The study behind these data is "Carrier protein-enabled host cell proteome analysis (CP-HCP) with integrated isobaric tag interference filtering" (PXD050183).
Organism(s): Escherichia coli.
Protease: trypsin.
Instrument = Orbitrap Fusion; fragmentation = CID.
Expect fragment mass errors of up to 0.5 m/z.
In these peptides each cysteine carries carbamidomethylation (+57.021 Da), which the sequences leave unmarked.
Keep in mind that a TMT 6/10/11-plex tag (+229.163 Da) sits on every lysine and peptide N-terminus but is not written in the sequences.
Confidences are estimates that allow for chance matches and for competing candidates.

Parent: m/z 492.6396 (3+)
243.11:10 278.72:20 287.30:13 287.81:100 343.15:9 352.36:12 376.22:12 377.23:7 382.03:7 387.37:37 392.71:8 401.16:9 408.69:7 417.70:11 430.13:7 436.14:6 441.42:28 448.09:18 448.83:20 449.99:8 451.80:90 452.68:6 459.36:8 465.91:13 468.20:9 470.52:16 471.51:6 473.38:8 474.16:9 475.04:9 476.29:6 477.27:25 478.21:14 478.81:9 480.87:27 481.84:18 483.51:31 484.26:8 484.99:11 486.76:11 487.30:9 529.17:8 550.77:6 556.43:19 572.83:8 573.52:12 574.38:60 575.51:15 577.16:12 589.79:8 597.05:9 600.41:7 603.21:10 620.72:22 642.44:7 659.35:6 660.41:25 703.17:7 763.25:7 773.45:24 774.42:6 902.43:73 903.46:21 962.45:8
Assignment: VMSLLEPTK
Match probability: 99%
Modifications: only the fixed ones
Molecular formula: C61[13C]8H120N12[15N]2O18S
Monoisotopic mass: 1474.8835 Da
Error: +9.1 ppm
Intensity explained: 50%
Observed mass: 1474.897 Da
Residues the ladder does not order: V1-L4
Marked peaks:
243.11 10 ?
278.72 20 ?
287.30 13 ?
287.81 100 y3(2+)
343.15 9 ?
352.36 12 y4(2+)
376.22 12 y1
377.23 7 ?
382.03 7 ?
387.37 37 b5(2+)
392.71 8 ?
401.16 9 ?
408.69 7 y5(2+)
417.70 11 ?
430.13 7 ?
436.14 6 ?
441.42 28 ?
448.09 18 ?
448.83 20 ?
449.99 8 ?
451.80 90 b6(2+)
452.68 6 ?
459.36 8 ?
465.91 13 ?
468.20 9 ?
470.52 16 ?
471.51 6 ?
473.38 8 ?
474.16 9 ?
475.04 9 ?
476.29 6 ?
477.27 25 y2
478.21 14 ?
478.81 9 ?
480.87 27 ?
481.84 18 ?
483.51 31 ?
484.26 8 ?
484.99 11 ?
486.76 11 p-H2O(3+)
487.30 9 ?
529.17 8 ?
550.77 6 b8(2+)
556.43 19 ?
572.83 8 ?
573.52 12 ?
574.38 60 y3
575.51 15 y3 iso1
577.16 12 ?
589.79 8 ?
597.05 9 ?
600.41 7 ?
603.21 10 ?
620.72 22 ?
642.44 7 b4-H2O
659.35 6 ?
660.41 25 b4
703.17 7 ?
763.25 7 ?
773.45 24 b5
774.42 6 b5 iso1
902.43 73 b6
903.46 21 b6 iso1
962.45 8 ?